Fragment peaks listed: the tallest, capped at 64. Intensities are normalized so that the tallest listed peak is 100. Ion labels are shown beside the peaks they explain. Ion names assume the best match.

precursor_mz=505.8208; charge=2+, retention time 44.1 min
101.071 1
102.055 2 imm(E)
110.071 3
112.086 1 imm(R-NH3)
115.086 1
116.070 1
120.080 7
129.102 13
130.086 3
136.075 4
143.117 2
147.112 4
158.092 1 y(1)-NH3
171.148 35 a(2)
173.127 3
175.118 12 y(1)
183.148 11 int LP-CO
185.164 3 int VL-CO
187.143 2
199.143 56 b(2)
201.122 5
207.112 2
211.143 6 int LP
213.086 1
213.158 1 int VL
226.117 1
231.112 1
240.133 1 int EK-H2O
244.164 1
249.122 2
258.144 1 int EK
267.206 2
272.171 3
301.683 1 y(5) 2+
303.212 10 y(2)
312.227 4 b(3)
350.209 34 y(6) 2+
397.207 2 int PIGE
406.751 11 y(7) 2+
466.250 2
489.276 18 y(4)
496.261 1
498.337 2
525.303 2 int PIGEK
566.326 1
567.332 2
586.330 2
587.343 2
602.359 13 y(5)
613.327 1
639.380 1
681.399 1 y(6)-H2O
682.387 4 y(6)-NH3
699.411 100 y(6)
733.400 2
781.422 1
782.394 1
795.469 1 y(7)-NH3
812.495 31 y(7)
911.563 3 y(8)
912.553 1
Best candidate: VVLPIGEKR
Match probability: 0.99
Modifications: none; Mass error: -1.4 ppm; Share of listed intensity explained: 82%; Bond coverage: 7 of 8; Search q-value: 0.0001; Organism: Vibrio cholerae; Stretches of unproven order: G6-E7

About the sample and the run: This sample is of Vibrio cholerae O1 biovar El Tor str. N16961 origin. Sample details: material: cell lysate immunoprecipitate; genotype: wild type with SPA-tagged vcdP over-expression plasmid; treatment: anti-FLAG pull-down; medium: LB; time: mid-log phase. Proteins were digested with trypsin. Instrument = Q Exactive Plus; fragmentation = HCD.